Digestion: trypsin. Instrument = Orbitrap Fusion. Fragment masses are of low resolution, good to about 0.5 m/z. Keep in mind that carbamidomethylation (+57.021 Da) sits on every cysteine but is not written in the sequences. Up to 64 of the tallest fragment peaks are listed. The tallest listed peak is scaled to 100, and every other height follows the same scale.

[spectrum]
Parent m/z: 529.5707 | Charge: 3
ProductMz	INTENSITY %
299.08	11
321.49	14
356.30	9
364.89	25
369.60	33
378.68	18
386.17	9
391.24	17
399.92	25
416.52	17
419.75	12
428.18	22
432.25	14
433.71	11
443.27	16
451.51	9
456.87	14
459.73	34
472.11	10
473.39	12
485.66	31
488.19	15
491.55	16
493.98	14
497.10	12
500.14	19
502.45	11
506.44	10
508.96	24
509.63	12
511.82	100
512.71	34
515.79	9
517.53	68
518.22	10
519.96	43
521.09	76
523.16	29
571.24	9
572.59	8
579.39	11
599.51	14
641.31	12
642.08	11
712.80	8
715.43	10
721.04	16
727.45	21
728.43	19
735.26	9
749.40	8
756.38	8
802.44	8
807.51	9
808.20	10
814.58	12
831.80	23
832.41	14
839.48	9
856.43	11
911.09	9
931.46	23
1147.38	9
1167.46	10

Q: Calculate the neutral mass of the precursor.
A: First m/z − 1.00728, then × 3: 1585.690 Da.

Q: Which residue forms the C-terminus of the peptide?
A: K, lysine.

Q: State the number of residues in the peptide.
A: It contains 13 residues.

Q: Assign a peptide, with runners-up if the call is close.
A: KGQEPTNYDYEDK [firm, 99%]

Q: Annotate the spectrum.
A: b6^2 321.49 | y3 391.24 | y6^2 416.52 | b4 443.27 | b8^2 459.73 | b9^2 517.53 | b6 641.31 | b12^2 or y12-18^2 721.04 | y6 832.41

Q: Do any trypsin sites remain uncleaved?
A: 1, after K1.

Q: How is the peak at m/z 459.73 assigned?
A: Assignment for m/z 459.73: b8^2, i.e. the first 8 residues (KGQEPTNY), charge 2+.

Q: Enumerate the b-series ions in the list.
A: b4, b6, b8 and b9.